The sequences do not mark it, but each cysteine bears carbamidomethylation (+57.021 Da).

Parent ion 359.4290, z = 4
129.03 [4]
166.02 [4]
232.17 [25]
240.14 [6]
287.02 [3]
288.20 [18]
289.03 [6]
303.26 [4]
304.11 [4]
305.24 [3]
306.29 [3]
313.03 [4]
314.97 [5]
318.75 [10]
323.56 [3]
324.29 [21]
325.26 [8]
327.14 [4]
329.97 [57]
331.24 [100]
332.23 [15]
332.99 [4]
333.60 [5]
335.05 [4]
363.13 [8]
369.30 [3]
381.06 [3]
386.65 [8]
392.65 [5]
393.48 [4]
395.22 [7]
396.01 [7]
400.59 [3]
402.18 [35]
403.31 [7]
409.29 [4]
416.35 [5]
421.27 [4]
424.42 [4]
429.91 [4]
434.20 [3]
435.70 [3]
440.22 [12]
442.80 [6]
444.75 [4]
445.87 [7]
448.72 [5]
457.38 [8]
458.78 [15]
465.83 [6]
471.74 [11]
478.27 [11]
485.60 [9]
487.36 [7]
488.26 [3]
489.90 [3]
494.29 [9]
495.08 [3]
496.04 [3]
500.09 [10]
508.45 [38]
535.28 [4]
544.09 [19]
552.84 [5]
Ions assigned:
y2: 232.17
y3: 331.24
y4: 402.18
y8++: 440.22
b4: 329.97
b9-H2O++: 458.78
b10-H2O++: 508.45
y4 iso1: 403.31
Peptide call: SQGGEPTYNVAVGR (0.80)
Observed mass: 1433.687 Da

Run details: The material is from Gallus gallus. The protease here was trypsin. Spectra were acquired on LTQ Orbitrap Velos. The fragment scans are low resolution (about ±0.5 m/z).